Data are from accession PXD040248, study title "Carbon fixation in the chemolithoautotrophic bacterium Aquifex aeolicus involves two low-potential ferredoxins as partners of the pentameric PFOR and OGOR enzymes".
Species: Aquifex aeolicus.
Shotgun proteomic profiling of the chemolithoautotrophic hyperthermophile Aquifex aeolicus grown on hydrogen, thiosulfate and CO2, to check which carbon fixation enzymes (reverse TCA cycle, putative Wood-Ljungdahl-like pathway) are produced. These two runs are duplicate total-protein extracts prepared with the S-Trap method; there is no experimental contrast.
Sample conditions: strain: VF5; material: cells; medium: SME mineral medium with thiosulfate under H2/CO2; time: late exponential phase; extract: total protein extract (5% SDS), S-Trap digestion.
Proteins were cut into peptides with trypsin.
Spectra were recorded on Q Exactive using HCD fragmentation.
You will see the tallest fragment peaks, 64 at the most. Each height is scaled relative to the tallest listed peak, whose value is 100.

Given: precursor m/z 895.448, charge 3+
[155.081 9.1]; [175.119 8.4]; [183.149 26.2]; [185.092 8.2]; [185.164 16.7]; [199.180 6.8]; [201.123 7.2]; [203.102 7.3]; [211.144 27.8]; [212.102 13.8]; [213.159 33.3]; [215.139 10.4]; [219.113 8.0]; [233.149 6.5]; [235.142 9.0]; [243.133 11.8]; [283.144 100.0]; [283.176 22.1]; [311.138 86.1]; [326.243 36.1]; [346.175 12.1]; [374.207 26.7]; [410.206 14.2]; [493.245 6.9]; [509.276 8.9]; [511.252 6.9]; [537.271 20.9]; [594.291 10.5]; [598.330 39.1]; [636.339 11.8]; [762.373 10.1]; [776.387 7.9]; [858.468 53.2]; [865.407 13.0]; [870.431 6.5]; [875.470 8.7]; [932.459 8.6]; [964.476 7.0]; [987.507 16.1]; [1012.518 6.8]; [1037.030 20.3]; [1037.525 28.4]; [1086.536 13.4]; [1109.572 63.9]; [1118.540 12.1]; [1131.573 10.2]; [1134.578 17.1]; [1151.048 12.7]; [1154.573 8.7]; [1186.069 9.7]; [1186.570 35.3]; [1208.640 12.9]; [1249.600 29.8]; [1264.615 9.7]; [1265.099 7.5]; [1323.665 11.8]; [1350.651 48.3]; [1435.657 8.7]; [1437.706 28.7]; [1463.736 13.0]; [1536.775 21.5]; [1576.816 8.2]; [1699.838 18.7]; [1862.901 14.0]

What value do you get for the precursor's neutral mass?
2683.322 Da = 3 × (m/z − 1.00728).

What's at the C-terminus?
Leucine or isoleucine, i.e. L/I.

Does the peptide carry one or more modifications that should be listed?
Negative.

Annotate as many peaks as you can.
215.139 y2-H2O | 233.149 y2 | 283.144 a2 | 311.138 b2 | 374.207 int(PIY) | 410.206 b3 | 493.245 b4-H2O | 511.252 b4 | 537.271 int(PIYY) | 594.291 b5-H2O | 636.339 int(PIYYV) | 762.373 y7 | 1012.518 y9 | 1037.030 y18++ | 1037.525 y18++ M+1 | 1109.572 y10 | 1208.640 y11 | 1323.665 y12 | 1437.706 y13 | 1536.775 y14 | 1699.838 y15 | 1862.901 y16

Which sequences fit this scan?
FYVTTPIYYVNDVPHLGHAYTTI
Confidence: 0.99

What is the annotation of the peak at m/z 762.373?
m/z 762.373 represents y7, namely the last 7 residues (GHAYTTI), charge 1+.

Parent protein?
Methionine--tRNA ligase (metG, O67298), residues 7 to 29.

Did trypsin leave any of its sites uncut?
Missed sites: 0.

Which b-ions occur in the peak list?
b2, b3 and b4.